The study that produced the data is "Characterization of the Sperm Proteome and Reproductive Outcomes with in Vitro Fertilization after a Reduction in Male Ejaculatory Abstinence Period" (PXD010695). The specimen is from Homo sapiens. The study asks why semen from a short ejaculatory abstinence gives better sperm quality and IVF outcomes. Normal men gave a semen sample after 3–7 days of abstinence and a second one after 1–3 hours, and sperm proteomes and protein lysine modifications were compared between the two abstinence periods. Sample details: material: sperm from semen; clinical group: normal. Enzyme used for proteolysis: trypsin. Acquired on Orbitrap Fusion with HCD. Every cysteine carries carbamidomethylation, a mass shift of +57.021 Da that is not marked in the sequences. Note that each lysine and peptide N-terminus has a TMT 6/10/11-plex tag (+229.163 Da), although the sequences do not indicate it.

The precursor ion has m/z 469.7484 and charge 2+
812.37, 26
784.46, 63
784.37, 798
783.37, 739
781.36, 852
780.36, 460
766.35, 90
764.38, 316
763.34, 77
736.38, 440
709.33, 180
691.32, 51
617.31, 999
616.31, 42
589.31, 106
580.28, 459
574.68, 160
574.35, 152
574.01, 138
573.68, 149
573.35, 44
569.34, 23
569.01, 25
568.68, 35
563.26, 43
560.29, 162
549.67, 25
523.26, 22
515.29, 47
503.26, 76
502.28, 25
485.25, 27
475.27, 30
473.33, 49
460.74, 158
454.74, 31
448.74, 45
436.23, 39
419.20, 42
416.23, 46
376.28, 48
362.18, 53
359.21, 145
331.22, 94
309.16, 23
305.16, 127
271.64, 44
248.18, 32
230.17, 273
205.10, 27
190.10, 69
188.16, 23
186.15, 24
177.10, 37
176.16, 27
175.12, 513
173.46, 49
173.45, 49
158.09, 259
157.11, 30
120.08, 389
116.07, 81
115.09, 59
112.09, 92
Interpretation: EGSGGFR, 99%
Calculated mass: 937.4820 Da | Mass error: +0.2 ppm | Source protein: Translin-associated protein X (TSNAX, Q99598) | Protein positions: 5-11 | Protein's organism: Homo sapiens | Precursor neutral mass: 937.482 Da | Stretches of unproven order: none
Peak annotations: 175.12 is y1 +R; 436.23 is y4 +GGF; 523.26 is y5 +S; 580.28 is y6 +G; 359.21 is b1 +E; 416.23 is b2 +G; 503.26 is b3 +S; 560.29 is b4 +G; 617.31 is b5 +G; 764.38 is b6 +F; 157.11 is y1-H2O; 158.09 is y1-NH3; 305.16 is y2-NH3; 362.18 is y3-NH3; 419.20 is y4-NH3; 563.26 is y6-NH3; 485.25 is b3-H2O; 331.22 is a1; 475.27 is a3; 589.31 is a5; 736.38 is a6; 460.74 is precursor-H2O²⁺; 177.10 is int. GF-CO; 205.10 is int. GF; 112.09 is imm. R-NH3; 120.08 is imm. F; 230.17 is whole tag